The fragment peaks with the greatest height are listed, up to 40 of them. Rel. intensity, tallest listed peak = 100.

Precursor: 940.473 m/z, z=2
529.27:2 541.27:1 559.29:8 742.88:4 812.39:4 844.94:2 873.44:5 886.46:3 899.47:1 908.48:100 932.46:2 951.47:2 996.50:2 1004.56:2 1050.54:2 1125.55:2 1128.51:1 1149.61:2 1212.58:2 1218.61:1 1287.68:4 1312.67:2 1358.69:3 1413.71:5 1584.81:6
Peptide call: (ac)-M(ox)FLTYVVRPGEAPEGR
Match probability: 60%
Interpreted peaks:
529.27:2[y5] 541.27:1[?] 559.29:8[?] 742.88:4[?] 812.39:4[y8] 844.94:2[?] 873.44:5[?] 886.46:3[?] 899.47:1[?] 908.48:100[precursor-CH4SO++] 932.46:2[?] 951.47:2[y9-NH3] 996.50:2[?] 1004.56:2[b8-CH4SO] 1050.54:2[b8-H2O] 1125.55:2[?] 1128.51:1[?] 1149.61:2[y11-NH3] 1212.58:2[?] 1218.61:1[?] 1287.68:4[b11-CH4SO] 1312.67:2[y12-NH3] 1358.69:3[?] 1413.71:5[y13-NH3] 1584.81:6[b14-CH4SO]

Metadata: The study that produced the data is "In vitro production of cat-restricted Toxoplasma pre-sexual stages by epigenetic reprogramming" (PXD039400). The study covers Homo sapiens and Toxoplasma gondii RH. Sample details: strain: RH AP2XII-1 mAID / AP2XI-2 mAID; material: infected human foreskin fibroblast cells; genotype: AP2XII-1 and AP2XI-2 conditional double knockdown (auxin-inducible degron); treatment: indole-3-acetic acid (AP2 depletion); time: 48 h; medium: DMEM with 10% fetal bovine serum. Digestion enzyme: trypsin. The measurements were made on Q Exactive HF.